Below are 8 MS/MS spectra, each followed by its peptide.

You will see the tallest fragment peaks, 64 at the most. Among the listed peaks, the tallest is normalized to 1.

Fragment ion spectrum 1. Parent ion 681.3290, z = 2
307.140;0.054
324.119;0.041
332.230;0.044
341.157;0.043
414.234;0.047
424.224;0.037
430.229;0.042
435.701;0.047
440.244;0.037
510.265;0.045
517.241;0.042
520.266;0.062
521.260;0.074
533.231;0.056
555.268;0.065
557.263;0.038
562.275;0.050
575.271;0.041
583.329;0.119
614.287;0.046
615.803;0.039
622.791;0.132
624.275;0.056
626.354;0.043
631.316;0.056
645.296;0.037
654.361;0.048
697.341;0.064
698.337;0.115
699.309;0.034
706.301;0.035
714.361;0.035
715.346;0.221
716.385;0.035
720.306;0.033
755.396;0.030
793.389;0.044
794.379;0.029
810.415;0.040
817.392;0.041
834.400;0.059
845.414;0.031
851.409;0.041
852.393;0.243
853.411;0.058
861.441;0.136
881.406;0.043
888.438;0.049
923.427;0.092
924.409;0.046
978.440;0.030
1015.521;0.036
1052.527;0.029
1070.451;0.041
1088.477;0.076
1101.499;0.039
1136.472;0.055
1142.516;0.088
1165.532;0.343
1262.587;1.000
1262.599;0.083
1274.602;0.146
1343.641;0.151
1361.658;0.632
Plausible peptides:
  VPGGQAHTFYER (prob. 99%)
Fragment matches: b6 at 510.27 | y8-H2O(2+) at 517.24 | y4 at 614.29 | y11-H2O(2+) at 622.79 | y5 at 715.35 | y6 at 852.39 | y7 at 923.43 | y10 at 1165.53 | y11 at 1262.59 | prec at 1361.66

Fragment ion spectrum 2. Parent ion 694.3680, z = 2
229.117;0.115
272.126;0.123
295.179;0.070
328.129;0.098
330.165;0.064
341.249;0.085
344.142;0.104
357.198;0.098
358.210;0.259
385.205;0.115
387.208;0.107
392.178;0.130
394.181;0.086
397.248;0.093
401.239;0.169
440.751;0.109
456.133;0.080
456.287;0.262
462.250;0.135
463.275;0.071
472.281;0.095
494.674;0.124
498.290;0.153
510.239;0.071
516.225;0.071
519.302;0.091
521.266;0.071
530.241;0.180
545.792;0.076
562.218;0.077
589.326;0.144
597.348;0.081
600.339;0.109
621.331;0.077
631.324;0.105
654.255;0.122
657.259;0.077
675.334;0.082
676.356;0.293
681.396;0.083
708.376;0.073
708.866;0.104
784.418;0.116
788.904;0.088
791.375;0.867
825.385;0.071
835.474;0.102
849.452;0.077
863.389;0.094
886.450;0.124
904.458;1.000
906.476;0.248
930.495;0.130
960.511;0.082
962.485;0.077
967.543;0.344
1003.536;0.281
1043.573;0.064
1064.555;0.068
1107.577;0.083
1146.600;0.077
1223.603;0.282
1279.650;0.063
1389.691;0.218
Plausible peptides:
  SQKPRDSSVEVR (prob. 90%)
Fragment matches: y6-NH3(2+) at 330.17 | y5 at 589.33 | b5 at 597.35 | y6 at 676.36 | y7 at 791.38 | b8 at 886.45

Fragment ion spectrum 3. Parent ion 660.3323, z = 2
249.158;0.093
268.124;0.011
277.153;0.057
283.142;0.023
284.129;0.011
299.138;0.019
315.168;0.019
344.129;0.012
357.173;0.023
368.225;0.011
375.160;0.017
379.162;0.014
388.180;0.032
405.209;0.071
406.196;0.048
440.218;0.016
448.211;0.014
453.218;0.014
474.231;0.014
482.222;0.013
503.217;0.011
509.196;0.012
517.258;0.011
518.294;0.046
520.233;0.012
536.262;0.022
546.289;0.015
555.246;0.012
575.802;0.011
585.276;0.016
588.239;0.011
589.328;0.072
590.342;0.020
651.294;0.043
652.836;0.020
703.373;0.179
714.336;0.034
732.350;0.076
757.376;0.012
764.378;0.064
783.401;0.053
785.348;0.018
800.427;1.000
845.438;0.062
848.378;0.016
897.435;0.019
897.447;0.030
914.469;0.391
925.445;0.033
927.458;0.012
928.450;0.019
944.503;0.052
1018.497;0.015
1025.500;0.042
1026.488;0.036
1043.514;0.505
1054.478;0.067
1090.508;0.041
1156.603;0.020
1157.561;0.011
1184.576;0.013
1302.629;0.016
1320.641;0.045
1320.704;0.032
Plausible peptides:
  YLENPNALTER (prob. 99%)
Fragment matches: a2 at 249.16 | b2 at 277.15 | PNA internal at 283.14 | b3-H2O at 388.18 | y3 at 405.21 | b3 at 406.20 | b4-NH3 at 503.22 | y4 at 518.29 | b4 at 520.23 | y5 at 589.33 | y6 at 703.37 | y7-NH3 at 783.40 | b7-NH3 at 785.35 | y7 at 800.43 | b8-H2O at 897.45 | y8 at 914.47 | y9-H2O at 1025.50 | y9-NH3 at 1026.49 | y9 at 1043.51 | y10 at 1156.60

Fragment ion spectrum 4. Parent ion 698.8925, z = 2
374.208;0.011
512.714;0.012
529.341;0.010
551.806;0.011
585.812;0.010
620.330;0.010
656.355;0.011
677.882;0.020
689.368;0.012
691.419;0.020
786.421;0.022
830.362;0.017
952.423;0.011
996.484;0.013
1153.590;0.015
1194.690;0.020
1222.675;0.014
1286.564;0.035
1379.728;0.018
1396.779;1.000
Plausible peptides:
  IINNRPC(+57.02)QILR (prob. 90%)
Fragment matches: y4 at 529.34 | y9(2+) at 585.81 | y5 at 689.37 | y6 at 786.42 | b8 at 996.48 | y9-NH3 at 1153.59 | b10 at 1222.68 | prec at 1396.78

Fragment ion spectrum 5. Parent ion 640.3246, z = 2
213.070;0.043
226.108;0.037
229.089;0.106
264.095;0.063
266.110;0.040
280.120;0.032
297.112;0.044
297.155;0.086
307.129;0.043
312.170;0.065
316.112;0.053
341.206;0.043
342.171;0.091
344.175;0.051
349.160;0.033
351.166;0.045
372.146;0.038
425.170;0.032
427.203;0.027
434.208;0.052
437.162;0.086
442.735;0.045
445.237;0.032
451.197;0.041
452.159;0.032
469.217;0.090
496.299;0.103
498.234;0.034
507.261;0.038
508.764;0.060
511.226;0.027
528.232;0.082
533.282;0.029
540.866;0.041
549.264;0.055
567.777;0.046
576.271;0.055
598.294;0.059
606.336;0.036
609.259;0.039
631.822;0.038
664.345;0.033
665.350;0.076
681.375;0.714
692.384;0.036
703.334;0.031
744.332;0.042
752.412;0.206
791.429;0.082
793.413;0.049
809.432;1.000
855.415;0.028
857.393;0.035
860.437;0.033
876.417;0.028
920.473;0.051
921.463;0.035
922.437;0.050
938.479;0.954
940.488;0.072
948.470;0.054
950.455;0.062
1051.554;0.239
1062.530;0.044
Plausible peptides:
  NNIEGAGQALHR (prob. 99%)
Fragment matches: b2 at 229.09 | y2 at 312.17 | b3 at 342.17 | y4 at 496.30 | b5 at 528.23 | prec-NH3(2+) at 631.82 | y6-NH3 at 664.35 | y6 at 681.38 | y7 at 752.41 | y8 at 809.43 | y9-H2O at 920.47 | y9-NH3 at 921.46 | y9 at 938.48 | b10-H2O at 950.46 | y10 at 1051.55

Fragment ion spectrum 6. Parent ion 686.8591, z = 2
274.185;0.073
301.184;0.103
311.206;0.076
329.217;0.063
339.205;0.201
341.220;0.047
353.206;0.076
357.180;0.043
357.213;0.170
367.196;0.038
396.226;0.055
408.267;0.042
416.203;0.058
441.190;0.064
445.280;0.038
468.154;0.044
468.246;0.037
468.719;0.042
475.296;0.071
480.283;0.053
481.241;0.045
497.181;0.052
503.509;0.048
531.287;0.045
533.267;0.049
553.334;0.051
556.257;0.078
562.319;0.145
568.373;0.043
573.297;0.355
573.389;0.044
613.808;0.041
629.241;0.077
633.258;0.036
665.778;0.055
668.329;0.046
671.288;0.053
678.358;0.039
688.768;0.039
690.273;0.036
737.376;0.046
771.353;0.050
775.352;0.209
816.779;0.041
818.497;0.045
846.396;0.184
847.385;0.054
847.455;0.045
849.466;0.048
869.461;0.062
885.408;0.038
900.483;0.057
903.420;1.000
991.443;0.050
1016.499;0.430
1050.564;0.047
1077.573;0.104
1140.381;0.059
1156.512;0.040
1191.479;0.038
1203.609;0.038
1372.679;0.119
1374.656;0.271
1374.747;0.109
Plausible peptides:
  GLSVLGASDPSDVR (prob. 90%)
Fragment matches: y2 at 274.19 | a4 at 329.22 | b4-H2O at 339.21 | VLGA internal at 341.22 | b4 at 357.21 | y5 at 573.30 | y6-NH3 at 671.29 | y7 at 775.35 | y8 at 846.40 | y9-H2O at 885.41 | y9 at 903.42 | y10 at 1016.50

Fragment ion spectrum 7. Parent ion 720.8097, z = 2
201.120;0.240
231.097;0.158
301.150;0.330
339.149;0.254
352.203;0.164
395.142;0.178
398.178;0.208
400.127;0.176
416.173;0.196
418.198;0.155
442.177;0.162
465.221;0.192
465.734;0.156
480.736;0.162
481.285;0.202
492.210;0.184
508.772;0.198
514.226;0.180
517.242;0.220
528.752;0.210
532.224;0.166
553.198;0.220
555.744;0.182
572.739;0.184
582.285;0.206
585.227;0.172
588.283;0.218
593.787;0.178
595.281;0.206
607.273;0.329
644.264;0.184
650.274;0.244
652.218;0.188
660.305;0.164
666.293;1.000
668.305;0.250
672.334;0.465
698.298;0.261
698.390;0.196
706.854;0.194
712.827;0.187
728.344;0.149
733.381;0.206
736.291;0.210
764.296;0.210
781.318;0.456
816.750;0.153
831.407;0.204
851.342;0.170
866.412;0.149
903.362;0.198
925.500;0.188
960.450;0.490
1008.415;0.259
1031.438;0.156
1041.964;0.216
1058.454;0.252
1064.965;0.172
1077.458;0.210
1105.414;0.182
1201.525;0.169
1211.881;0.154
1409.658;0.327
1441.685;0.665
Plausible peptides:
  M(+15.99)FGSNLDLMDPGQ (prob. 90%)
Fragment matches: y3 at 301.15 | y4 at 416.17 | b5 at 553.20 | y6 at 660.31 | b6 at 666.29 | b7-NH3 at 764.30 | b7 at 781.32 | b9-NH3 at 1008.42

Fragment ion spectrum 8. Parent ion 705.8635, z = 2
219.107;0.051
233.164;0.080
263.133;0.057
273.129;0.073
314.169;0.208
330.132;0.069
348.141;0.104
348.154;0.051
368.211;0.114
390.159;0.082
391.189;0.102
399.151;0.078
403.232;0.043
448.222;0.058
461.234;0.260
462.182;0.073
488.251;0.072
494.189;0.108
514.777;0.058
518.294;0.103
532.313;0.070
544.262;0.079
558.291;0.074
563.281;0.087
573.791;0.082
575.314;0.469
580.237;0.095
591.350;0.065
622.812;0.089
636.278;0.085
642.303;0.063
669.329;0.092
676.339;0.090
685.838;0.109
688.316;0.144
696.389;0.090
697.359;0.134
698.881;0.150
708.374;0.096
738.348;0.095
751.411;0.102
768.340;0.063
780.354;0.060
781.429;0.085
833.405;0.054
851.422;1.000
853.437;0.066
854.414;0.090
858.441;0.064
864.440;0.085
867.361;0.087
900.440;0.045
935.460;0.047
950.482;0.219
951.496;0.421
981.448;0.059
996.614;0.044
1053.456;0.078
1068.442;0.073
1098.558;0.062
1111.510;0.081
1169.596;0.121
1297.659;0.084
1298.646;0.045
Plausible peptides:
  LEAFVFEGTELR (prob. 99%)
Fragment matches: b3 at 314.17 | EAF internal at 348.15 | b4 at 461.23 | y4 at 518.29 | y5-NH3 at 558.29 | y5 at 575.31 | prec-NH3(2+) at 697.36 | y7-H2O at 833.41 | y7 at 851.42 | y8 at 950.48 | y11 at 1297.66

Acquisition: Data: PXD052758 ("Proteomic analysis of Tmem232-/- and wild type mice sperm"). Sample from Mus musculus. The sample was digested using trypsin. The instrument in this experiment was timsTOF Pro. The software merged each recognised isotope cluster into one peak at charge 1.